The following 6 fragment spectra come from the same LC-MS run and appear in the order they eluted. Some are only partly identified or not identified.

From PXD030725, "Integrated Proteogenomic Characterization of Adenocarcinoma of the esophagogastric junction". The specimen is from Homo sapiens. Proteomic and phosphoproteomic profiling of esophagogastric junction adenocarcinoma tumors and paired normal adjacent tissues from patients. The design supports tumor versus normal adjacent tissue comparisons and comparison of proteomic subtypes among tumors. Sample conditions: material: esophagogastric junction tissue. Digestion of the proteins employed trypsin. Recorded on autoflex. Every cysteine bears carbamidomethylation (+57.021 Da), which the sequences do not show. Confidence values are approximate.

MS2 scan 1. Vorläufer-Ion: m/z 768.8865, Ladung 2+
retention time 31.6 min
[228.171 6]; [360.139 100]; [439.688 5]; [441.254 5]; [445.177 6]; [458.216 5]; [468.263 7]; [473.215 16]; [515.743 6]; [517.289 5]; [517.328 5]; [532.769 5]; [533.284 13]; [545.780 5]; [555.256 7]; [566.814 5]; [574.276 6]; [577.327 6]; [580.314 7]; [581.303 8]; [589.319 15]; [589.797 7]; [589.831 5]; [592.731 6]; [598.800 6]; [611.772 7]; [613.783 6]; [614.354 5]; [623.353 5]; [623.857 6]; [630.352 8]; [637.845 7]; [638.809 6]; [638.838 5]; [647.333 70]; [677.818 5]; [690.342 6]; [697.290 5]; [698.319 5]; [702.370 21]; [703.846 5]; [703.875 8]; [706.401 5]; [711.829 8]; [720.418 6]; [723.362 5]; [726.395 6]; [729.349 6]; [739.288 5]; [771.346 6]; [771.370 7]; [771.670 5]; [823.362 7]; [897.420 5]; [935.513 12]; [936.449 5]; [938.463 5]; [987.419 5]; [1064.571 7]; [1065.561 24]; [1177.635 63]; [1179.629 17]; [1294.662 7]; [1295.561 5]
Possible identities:
1) IKPHLMSQELPED (confidence 99%)
Ions assigned:
360.139: y3
1177.635: b10
702.370: b12(2+)
473.215: y4
589.319: b10(2+)
935.513: b8
580.314: b10-H2O(2+)
1064.571: b9
468.263: b8(2+)
637.845: b11(2+)
720.418: b6
703.846: y12-NH3(2+)

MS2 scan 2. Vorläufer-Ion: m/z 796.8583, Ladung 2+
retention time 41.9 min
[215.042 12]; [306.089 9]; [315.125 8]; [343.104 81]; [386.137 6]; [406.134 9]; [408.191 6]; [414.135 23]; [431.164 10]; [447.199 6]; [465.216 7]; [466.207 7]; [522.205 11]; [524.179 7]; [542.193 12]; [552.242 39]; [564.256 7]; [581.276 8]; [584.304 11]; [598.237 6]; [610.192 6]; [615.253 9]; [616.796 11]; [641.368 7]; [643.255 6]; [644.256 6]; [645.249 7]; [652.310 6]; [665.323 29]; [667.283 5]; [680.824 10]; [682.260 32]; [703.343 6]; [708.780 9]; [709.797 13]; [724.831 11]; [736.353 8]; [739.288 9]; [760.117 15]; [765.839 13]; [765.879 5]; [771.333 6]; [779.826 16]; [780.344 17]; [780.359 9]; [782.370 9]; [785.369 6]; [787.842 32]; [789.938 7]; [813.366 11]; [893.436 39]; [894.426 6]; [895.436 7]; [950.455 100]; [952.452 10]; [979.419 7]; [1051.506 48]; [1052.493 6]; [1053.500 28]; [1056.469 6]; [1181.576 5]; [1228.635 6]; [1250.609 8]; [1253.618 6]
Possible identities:
1) CAQ[-17.0265]AQTGIDLSGCTK (confidence 70%)
2) other (confidence 30%)
Ions assigned:
950.455: y9
343.104: b3
1051.506: y10
552.242: y5
893.436: y8
787.842: precursor-H2O(2+)
682.260: b7-H2O
665.323: y6
542.193: b5
813.366: b8
616.796: y12-H2O(2+)
780.359: y7
615.253: a6
1250.609: y12
581.276: y11-H2O(2+)
465.216: y4
447.199: y4-H2O
408.191: y3
643.255: b6

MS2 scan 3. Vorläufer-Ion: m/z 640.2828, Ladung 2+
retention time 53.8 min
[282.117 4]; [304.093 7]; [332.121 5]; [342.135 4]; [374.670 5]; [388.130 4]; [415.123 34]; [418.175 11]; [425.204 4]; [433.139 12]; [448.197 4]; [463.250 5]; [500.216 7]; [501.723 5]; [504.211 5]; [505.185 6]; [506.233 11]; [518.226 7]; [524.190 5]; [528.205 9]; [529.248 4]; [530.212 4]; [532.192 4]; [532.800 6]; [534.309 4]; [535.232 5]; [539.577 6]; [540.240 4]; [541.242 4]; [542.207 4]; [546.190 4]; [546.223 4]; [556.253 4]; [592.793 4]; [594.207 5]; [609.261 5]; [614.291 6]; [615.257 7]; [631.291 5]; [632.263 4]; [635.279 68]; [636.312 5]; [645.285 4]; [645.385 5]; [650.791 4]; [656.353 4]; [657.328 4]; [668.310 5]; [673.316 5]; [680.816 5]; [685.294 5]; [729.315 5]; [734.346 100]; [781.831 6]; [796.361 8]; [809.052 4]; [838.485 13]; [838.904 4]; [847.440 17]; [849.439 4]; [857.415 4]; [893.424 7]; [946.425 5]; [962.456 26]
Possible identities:
1) EGMN[+0.9840]IVEAMER (confidence 99%)
Ions assigned:
734.346: y6
635.279: y5
415.123: b4-H2O
962.456: y8
847.440: y7
433.139: b4
506.233: y4
418.175: y3-NH3
528.205: b5-H2O
518.226: a5
304.093: int GMN[+0.9840]
631.291: precursor-H2O(2+)
645.285: b6
546.223: b5

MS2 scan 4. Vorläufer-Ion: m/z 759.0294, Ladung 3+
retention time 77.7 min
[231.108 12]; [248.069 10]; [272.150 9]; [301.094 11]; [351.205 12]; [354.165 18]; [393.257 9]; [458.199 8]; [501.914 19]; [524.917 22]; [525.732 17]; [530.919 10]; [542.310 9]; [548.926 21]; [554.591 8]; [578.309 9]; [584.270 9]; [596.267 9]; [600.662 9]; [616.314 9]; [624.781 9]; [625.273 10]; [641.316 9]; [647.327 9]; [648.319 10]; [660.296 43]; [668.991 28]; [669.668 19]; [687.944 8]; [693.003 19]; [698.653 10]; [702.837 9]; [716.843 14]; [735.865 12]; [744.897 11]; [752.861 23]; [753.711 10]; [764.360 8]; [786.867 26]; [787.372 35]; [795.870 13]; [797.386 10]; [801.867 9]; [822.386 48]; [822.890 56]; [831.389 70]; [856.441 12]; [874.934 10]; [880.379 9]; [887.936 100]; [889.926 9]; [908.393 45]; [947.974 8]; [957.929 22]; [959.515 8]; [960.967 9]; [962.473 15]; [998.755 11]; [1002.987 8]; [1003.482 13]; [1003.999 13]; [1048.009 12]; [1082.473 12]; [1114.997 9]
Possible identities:
1) M[+15.9949]THHHPTGYLGALASALFTAY (confidence 80%)
2) MTHHHP[+15.9949]TGYLGALASALFTAY (confidence 5%)
3) other (confidence 15%)
Ions assigned under the best match:
887.936: b17(2+)
831.389: b16(2+)
822.890: b16-H2O(2+) iso1
822.386: b16-H2O(2+)
660.296: b12(2+)
787.372: b15-H2O(2+) iso1
786.867: b15-H2O(2+)
354.165: y3
716.843: b13(2+)
795.870: b15(2+)
1003.482: b19-H2O(2+) iso1
624.781: b11(2+)
596.267: b10(2+)
458.199: b8(2+)
1002.987: b19-H2O(2+)

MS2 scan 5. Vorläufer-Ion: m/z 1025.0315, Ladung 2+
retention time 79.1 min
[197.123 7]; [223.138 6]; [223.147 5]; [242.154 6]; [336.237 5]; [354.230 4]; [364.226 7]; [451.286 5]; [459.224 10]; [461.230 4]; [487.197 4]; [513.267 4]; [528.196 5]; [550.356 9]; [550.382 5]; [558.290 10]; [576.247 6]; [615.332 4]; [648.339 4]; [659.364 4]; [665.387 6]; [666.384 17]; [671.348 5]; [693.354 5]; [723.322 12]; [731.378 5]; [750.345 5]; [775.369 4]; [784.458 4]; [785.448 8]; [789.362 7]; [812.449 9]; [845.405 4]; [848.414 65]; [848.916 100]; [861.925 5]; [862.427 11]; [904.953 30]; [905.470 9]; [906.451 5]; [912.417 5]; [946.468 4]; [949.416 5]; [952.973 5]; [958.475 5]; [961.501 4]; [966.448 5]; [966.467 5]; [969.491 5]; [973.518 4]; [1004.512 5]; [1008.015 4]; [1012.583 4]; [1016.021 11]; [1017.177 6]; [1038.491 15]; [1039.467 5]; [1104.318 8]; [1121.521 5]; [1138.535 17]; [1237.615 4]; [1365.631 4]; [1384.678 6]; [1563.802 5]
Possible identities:
1) [+26.0157]-ITLPVDFVTADKFDENAK (confidence 90%)
Ions assigned:
848.916: y15(2+) iso1
848.414: y15(2+)
904.953: y16(2+)
1138.535: y10
723.322: y6
1016.021: precursor-H2O(2+)
558.290: int PVDFV
459.224: int PVDF
812.449: b7
550.356: b5
665.387: b6
1384.678: y12
223.147: b2-H2O
750.345: y13(2+)
451.286: b4
949.416: y8-NH3
1121.521: y10-NH3
966.448: y8
784.458: a7
946.468: y17-H2O(2+)
1012.583: b9
1237.615: y11
461.230: y4

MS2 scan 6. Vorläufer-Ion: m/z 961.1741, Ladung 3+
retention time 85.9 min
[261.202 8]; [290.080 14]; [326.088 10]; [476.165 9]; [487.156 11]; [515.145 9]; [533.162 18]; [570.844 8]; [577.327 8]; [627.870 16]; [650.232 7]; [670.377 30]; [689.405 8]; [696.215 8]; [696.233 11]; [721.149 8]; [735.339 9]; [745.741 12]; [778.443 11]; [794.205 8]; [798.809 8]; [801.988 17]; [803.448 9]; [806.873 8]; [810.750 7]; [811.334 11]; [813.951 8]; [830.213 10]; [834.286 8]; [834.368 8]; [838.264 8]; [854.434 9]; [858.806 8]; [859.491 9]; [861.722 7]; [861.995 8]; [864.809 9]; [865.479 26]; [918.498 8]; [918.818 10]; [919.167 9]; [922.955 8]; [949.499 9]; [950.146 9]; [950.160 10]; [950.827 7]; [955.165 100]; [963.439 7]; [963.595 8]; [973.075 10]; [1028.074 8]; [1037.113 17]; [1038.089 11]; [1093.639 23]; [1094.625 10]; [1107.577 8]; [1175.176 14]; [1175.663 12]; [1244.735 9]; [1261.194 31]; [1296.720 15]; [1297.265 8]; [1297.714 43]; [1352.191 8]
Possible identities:
1) ECAN[+0.9840]GYLELLDHVLLTLQKPSPELK (confidence 85%)
2) other (confidence 15%)
Ions assigned:
955.165: precursor-H2O(3+)
1261.194: y22(2+)
670.377: y6
1093.639: y19(2+)
533.162: b5
801.988: y14(2+)
1037.113: y18(2+)
1296.720: y23(2+)
1175.176: y20(2+)
290.080: b2
696.233: b6
864.809: y23(3+)
859.491: y15(2+)
570.844: y10(2+)